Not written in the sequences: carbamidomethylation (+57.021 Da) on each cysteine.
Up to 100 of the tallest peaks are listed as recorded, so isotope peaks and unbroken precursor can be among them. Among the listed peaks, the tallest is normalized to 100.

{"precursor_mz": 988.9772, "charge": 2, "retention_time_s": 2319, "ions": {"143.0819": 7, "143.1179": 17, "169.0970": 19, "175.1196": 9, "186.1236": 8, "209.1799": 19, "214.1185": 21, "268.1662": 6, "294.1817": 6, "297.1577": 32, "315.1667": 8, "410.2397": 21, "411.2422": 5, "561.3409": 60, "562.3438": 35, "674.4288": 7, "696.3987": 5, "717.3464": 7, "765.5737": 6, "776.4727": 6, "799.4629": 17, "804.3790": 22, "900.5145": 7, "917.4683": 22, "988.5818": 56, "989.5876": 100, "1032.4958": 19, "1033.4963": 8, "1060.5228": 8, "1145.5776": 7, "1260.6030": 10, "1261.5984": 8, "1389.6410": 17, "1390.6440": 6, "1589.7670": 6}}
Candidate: AAASSSLEDLDLSGEEVQR - 0.99
Modified residues: none; Molecular formula: C80H133N23O35; Calculated monoisotopic mass: 1975.9334 Da; Explained intensity: 29%; Bond coverage: 11 of 18; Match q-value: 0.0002; Order not fixed by the main ion series: S6-L7, G14-Q18
Peaks accounted for: y1 175.12; y7 804.38; y8 917.47; y9 1032.50; y10 1145.58; y12 1389.64; y14 1589.77; b2 143.08; b3 214.12; b8 717.35; b13 1260.60; a3 186.12; y9 isotope 1033.50; b13 isotope 1261.60; y12 isotope 1390.64

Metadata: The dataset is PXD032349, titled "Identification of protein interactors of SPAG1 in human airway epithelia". Taxon: Homo sapiens. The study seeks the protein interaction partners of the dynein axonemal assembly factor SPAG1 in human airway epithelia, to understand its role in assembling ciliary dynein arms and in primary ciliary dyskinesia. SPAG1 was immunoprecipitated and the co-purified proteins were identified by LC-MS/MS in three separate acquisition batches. Protease used: trypsin. Instrument: Q Exactive HF; fragmentation: HCD.